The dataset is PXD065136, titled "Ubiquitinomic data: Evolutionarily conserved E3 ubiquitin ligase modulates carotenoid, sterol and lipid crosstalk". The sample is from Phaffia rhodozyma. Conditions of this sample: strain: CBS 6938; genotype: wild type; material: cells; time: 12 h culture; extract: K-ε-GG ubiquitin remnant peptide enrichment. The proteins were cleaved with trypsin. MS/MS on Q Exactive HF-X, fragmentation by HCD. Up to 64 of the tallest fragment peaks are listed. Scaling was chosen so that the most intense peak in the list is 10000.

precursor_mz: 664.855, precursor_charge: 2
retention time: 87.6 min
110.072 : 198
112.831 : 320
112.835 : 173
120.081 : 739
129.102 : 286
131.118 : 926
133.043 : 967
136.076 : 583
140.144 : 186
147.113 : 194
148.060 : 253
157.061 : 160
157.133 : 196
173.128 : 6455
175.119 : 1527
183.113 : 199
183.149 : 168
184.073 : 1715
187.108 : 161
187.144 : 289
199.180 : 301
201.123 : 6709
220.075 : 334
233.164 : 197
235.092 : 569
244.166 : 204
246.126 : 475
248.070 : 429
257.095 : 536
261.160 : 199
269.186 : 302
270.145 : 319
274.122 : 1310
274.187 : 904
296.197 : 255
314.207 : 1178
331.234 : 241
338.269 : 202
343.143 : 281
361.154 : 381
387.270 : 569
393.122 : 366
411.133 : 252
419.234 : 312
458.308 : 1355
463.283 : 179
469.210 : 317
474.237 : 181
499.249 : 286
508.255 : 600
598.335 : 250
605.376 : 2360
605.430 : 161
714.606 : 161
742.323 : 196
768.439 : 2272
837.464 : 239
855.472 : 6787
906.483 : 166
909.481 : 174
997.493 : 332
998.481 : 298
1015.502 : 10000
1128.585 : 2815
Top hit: SLIC(cam)SYFAIVR (confidence 0.99)
Modified residues: carbamidomethylation on C4
Molecular formula: C61H97N15O16S
Calculated mass: 1327.6958 Da
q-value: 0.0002
From protein: Dynamin protein dnm1 (A0A0F7SL65)
Location: 725-735
Measured neutral mass: 1327.695 Da
Order not shown by the fragments: S1-L2
Interpreted peaks: 1015.502 -> y8; 855.472 -> y7; 201.123 -> b2; 173.128 -> a2; 1128.585 -> y9; 605.376 -> y5; 768.439 -> y6; 175.119 -> y1; 458.308 -> y4; 274.122 -> int. IC(cam); 314.207 -> b3; 133.043 -> Imm-C(cam); 274.187 -> y2; 120.081 -> Imm-F; 508.255 -> y8^2; 136.076 -> Imm-Y; 387.270 -> y3; 246.126 -> int. IC(cam)-28; 248.070 -> int. C(cam)S; 361.154 -> int. IC(cam)S; 393.122 -> int. C(cam)SY-18; 220.075 -> int. C(cam)S-28; 997.493 -> y8-18; 469.210 -> int. SYFA; 419.234 -> y7-18^2; 998.481 -> y8-17; 499.249 -> y8-18^2; 343.143 -> int. IC(cam)S-18; 296.197 -> b3-18; 411.133 -> int. C(cam)SY; 837.464 -> y7-18; 183.113 -> b2-18; 474.237 -> b4